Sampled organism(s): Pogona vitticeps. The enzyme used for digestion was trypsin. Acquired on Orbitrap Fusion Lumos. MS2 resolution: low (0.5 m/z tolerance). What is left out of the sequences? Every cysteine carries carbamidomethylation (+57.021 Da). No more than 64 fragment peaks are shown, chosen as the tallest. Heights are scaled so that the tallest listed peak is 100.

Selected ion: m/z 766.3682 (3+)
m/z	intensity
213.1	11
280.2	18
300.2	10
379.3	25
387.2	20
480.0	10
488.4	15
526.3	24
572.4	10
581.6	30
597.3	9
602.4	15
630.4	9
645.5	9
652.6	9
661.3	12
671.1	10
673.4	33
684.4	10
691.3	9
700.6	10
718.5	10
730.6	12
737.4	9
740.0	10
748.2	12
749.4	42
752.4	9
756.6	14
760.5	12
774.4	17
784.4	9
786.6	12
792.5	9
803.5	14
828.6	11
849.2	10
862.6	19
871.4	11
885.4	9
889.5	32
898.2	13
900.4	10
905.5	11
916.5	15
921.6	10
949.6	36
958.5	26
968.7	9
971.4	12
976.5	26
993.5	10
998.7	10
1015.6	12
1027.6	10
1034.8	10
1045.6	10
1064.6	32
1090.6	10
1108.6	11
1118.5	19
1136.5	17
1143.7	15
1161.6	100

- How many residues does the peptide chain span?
  A total of 20 residues.

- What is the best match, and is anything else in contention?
  AAHVFFTDSCPDSLFNELVK 99%

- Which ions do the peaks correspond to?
  488.4 (y(4)) | 602.4 (y(5)) | 749.4 (y(6)) | 862.6 (y(7)) | 949.6 (y(8)) | 1064.6 (y(9)) | 1161.6 (y(10)) | 581.6 (y(10)^2) | 661.3 (y(11)^2) | 280.2 (b(3)) | 379.3 (b(4)) | 526.3 (b(5)) | 673.4 (b(6)) | 774.4 (b(7)) | 889.5 (b(8)) | 976.5 (b(9)) | 1136.5 (b(10)) | 718.5 (b(13)^2) | 905.5 (b(16)^2) | 958.5 (b(9)-18) | 1118.5 (b(10)-18) | 760.5 (p-18^3)

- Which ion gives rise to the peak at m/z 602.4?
  m/z 602.4 is due to y(5), that is, the last 5 residues (NELVK), charge 1+.